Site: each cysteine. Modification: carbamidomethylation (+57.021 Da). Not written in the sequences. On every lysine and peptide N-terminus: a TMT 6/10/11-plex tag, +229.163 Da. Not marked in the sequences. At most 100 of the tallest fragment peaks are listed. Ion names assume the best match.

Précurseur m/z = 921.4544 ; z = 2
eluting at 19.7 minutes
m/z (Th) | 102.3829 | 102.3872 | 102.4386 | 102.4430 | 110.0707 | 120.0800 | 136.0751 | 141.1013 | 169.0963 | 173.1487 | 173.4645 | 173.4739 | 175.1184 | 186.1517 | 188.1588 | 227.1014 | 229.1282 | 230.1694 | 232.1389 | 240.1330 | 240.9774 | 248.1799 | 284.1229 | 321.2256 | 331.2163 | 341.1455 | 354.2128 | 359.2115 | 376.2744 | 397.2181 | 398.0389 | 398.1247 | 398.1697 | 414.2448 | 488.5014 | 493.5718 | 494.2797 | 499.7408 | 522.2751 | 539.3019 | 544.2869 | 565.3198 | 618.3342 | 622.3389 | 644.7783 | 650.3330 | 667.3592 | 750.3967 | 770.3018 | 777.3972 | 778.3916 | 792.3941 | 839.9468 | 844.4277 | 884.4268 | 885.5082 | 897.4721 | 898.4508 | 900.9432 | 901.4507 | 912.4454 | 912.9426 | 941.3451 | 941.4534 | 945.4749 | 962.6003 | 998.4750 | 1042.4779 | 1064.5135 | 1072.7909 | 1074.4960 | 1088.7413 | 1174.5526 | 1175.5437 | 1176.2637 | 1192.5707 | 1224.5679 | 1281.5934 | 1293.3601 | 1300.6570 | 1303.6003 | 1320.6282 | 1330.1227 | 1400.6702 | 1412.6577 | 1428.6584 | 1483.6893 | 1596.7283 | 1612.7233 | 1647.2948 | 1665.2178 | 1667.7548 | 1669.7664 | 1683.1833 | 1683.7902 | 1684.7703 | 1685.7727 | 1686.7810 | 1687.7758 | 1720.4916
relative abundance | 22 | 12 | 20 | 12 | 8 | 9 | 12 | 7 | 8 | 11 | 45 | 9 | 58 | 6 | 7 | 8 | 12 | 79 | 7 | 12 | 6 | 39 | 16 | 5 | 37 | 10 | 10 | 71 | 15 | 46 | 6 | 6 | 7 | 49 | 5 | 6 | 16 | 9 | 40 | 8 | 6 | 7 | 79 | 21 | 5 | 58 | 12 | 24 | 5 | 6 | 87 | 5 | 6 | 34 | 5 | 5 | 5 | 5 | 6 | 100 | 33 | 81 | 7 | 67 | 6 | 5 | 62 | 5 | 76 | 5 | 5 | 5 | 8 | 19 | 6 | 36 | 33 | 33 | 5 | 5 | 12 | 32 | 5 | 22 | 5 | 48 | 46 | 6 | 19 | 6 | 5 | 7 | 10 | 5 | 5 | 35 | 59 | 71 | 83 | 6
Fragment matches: {"175.1184": "y1 +R", "414.2448": "y4 +PAA", "618.3342": "y6 +GF", "844.4277": "y8 +PE", "901.4507": "y9 +G", "1064.5135": "y10 +Y", "1192.5707": "y11 +Q", "1320.6282": "y12 +Q", "1483.6893": "y13 +Y", "359.2115": "b1 +E", "522.2751": "b2 +Y", "650.3330": "b3 +Q", "778.3916": "b4 +Q", "941.4534": "b5 +Y", "998.4750": "b6 +G", "1224.5679": "b8 +PE", "1281.5934": "b9 +G", "1428.6584": "b10 +F", "229.1282": "y2-NH3", "397.2181": "y4-NH3", "544.2869": "y5-NH3", "884.4268": "y9-NH3", "1174.5526": "y11-H2O", "1175.5437": "y11-NH3", "1303.6003": "y12-NH3", "331.2163": "a1", "494.2797": "a2", "622.3389": "a3", "750.3967": "a4", "1400.6702": "a10", "912.4454": "p-H2O^2", "912.9426": "p-NH3^2", "141.1013": "PA-CO internal", "169.0963": "PA internal", "227.1014": "PE internal", "240.1330": "PAA internal", "284.1229": "GPE internal", "341.1455": "GPEG internal", "120.0800": "imm F", "136.0751": "imm Y", "230.1694": "cleaved tag"}
Candidate sequences: {"EYQQYGPEGFPAAR": "99%"}
Modifications: only the fixed ones | Theoretical neutral mass: 1840.8947 Da | Error: -0.2 ppm | Matched intensity: 67% | Cleavages seen: 10 of 13 | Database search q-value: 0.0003 | Taxon: Chaetomium thermophilum | Order not shown by the fragments: P7-E8, P11-A13

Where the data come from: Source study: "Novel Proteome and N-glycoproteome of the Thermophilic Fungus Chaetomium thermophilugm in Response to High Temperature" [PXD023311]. In terms of species, the sample is from Thermochaetoides thermophila. Mycelium ground in liquid nitrogen, phenol extraction, trypsin digestion, TMT-10plex labelling, high-pH reversed-phase fractionation; HILIC glycopeptide enrichment with PNGase F deglycosylation; nanoLC-MS/MS data-dependent acquisition on Orbitrap. Conditions of this sample: strain: CGMCC 3.17990; material: mycelium; medium: CCM medium; time: 3 days growth; temperature: 30, 50 and 55 °C mixed in one TMT set; fraction: 12. enzyme=trypsin. Instrument: Q Exactive Plus, HCD.